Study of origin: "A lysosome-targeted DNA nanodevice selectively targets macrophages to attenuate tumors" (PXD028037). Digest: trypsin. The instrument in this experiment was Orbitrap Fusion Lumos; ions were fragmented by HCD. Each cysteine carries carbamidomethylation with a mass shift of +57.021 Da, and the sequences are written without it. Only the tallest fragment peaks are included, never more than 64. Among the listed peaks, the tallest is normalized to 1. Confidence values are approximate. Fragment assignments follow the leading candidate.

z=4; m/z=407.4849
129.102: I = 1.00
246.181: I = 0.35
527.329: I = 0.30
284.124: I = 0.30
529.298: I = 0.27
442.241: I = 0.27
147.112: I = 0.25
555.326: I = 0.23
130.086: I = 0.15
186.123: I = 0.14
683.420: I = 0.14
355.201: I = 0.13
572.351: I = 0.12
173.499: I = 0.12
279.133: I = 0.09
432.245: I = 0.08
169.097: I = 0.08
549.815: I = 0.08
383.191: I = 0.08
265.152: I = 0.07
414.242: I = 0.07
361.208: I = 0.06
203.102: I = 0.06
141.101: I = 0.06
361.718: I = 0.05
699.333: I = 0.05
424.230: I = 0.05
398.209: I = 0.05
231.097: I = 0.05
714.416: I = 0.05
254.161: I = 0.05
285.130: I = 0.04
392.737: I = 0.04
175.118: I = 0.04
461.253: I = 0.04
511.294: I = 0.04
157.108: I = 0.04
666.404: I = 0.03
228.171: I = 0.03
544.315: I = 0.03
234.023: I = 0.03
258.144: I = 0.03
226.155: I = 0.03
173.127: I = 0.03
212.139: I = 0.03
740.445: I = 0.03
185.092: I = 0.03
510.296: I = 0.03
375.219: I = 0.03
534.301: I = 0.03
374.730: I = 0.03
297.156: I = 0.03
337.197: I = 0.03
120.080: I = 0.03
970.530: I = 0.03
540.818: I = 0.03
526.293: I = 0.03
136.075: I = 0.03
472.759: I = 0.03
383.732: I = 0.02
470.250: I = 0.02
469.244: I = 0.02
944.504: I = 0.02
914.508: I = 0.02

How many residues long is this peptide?
Residue count: 15.

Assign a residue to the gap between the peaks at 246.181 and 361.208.
Gap 115.027: aspartate (D), residue mass 115.027.

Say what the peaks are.
- 129.102: y1-H2O
- 130.086: y1-NH3
- 141.101: internal PA-CO
- 147.112: y1
- 169.097: internal PA
- 186.123: internal GK
- 203.102: internal TE-CO
- 226.155: internal KP
- 228.171: y2-H2O
- 231.097: internal TE
- 246.181: y2
- 254.161: b2
- 265.152: y5++
- 284.124: internal PAD
- 337.197: b3-H2O
- 361.208: y3
- 383.191: internal PADV
- 383.732: b7-H2O++
- 392.737: b7++
- 424.230: b4-H2O
- 432.245: y4
- 442.241: b4
- 461.253: b13+++
- 472.759: y9++
- 527.329: a5
- 529.298: y5
- 549.815: b10++
- 555.326: b5
- 683.420: b6
- 714.416: y7
- 944.504: y9
- 970.530: b9

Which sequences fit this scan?
RPTSIKTEGKPADVK (prob. 99%)

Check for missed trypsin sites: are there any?
missed=1; after K6.

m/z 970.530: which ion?
The peak at m/z 970.530 is the ion b9, which here means the first 9 residues (RPTSIKTEG), charge 1+.

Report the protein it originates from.
Microtubule-associated protein 4 (Map4, P27546), residues 806 to 820.